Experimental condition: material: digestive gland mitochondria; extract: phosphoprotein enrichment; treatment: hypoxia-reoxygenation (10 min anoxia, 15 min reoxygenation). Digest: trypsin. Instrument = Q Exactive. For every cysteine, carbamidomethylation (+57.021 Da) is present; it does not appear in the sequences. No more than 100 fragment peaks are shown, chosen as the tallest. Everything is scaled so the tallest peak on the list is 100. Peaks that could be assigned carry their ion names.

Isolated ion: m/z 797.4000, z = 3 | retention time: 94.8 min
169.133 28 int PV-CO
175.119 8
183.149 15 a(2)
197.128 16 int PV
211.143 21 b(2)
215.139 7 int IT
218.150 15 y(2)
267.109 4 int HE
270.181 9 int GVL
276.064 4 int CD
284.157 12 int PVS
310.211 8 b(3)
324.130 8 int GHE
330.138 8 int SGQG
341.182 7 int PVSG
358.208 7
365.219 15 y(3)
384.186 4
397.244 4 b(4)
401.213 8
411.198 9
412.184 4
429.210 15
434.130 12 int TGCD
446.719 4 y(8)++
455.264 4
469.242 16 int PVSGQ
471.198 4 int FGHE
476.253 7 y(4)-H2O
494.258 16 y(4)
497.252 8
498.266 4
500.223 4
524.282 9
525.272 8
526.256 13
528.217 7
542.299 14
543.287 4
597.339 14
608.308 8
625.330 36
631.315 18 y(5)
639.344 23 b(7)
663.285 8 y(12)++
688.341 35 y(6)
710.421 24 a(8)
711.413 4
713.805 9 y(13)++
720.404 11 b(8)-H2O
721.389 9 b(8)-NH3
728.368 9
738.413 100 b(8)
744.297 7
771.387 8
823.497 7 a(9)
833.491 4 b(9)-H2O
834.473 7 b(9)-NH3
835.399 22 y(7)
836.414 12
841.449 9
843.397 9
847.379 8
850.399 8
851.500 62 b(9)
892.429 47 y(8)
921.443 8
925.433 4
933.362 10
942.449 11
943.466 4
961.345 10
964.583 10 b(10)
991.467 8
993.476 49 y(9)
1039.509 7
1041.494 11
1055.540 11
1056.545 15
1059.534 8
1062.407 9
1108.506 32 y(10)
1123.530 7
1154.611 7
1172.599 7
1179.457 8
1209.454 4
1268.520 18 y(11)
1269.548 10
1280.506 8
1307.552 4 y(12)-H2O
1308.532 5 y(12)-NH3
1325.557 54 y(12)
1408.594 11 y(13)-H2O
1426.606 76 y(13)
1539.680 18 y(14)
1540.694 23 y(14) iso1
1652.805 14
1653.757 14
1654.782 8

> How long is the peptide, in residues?
Residue count: 23.

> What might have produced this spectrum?
1. IPVSGQGVLITGCDTGFGHEFAK - 99%